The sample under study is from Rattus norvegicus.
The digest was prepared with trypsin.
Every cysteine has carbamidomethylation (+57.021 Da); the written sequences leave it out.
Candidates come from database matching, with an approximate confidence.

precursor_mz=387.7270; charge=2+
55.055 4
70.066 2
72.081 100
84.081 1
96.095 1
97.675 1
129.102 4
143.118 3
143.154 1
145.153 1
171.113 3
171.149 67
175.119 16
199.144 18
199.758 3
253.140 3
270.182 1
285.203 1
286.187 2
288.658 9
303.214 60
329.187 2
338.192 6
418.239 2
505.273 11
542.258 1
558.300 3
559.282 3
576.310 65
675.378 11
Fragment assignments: 72.081 is imm(V), 84.081 is imm(K-NH3), 143.118 is internal-VA-CO, 171.113 is internal-VA, 171.149 is a2, 175.119 is y1, 199.144 is b2, 253.140 is y4²⁺, 270.182 is b3, 285.203 is y2-H2O, 286.187 is y2-NH3, 288.658 is y5²⁺, 303.214 is y2, 329.187 is y6-H2O²⁺, 338.192 is y6²⁺, 418.239 is y3, 505.273 is y4, 558.300 is y5-H2O, 559.282 is y5-NH3, 576.310 is y5, 675.378 is y6
Assignment: VVASDKR
Confidence: almost certain
Modifications: none; Calculated monoisotopic mass: 773.4396 Da; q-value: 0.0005; Termini: one end was not made by the enzyme